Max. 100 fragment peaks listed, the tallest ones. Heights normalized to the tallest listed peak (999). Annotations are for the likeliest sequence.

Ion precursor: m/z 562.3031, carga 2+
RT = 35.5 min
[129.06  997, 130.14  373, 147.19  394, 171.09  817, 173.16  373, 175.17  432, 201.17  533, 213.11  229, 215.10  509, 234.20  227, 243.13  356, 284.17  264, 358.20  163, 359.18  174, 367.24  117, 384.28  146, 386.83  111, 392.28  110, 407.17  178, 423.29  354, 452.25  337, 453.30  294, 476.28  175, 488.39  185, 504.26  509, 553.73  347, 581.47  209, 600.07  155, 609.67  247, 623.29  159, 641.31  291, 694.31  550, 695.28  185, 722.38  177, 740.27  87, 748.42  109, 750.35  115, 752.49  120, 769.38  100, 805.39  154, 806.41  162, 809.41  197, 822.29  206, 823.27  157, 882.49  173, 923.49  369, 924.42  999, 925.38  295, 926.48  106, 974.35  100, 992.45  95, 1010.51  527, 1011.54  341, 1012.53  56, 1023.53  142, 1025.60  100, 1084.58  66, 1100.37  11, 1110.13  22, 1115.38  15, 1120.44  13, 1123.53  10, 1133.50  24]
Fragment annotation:
129.06 y(1)-H2O
147.19 y(1)
173.16 a(2)
201.17 b(2)
234.20 y(2)
284.17 b(3)-H2O
452.25 y(4)
553.73 precursor-H2O²⁺
694.31 y(6)
695.28 y(6)+i
805.39 y(7)-NH3
923.49 y(8)
1010.51 y(9)
1011.54 y(9)+i
Candidate peptides: {"ISTQLEFASK": "almost certain, 99%"}
PTMs: none
Formula: C50H82N12O17
Share of listed intensity explained: 36%
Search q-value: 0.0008
Measured neutral mass: 1122.592 Da
Order not fixed by the main ion series: T3-Q4, L5-E6, F7-A8

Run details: In terms of species, the sample is from Xenopus laevis. The study asks why the histone variant H3.3, and in particular its serine 31, is required for Xenopus gastrulation. Biotinylated H3.3 N-terminal tail peptides (wild type, S31A, phospho-mimic S31D) were used as baits in pull-downs from interphase or mitotic Xenopus egg extracts to identify proteins attracted or repelled by the S31 change. Recorded for this sample: material: egg extract; extract: biotinylated H3.3 N-terminal tail peptide pull-down, streptavidin beads. Cleaved with trypsin. How were the spectra acquired? On Orbitrap Fusion, using HCD. Low-resolution MS/MS; allow 0.5 m/z on fragment masses.